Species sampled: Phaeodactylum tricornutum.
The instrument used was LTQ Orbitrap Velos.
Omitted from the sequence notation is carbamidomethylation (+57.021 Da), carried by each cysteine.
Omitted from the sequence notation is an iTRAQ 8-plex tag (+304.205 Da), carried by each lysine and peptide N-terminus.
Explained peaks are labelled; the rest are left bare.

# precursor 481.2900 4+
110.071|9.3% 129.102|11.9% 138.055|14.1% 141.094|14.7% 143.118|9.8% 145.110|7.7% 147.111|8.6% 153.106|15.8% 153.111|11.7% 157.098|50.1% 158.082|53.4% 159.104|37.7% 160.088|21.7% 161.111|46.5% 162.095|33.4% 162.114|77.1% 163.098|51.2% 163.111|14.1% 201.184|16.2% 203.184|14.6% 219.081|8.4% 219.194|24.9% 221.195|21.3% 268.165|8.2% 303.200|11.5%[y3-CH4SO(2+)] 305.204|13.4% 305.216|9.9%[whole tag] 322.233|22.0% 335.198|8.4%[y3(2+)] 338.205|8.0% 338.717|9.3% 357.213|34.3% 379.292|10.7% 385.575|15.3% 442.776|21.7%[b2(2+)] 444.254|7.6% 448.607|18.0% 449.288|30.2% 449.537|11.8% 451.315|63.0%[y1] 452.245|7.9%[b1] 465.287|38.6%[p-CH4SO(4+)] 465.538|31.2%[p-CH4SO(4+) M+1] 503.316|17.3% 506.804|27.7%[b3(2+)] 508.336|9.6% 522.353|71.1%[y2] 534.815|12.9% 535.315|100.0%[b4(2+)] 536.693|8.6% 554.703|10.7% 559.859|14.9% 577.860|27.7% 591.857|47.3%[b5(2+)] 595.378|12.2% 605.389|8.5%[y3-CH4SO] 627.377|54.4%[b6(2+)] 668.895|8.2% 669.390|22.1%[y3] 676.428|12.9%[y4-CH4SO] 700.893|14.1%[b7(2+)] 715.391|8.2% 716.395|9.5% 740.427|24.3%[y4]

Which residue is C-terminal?
K = lysine.

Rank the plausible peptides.
M[+15.9949]KQGIAM[+15.9949]AK
Assignment confidence: 0.99

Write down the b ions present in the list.
b1, b2, b3, b4, b5, b6 and b7.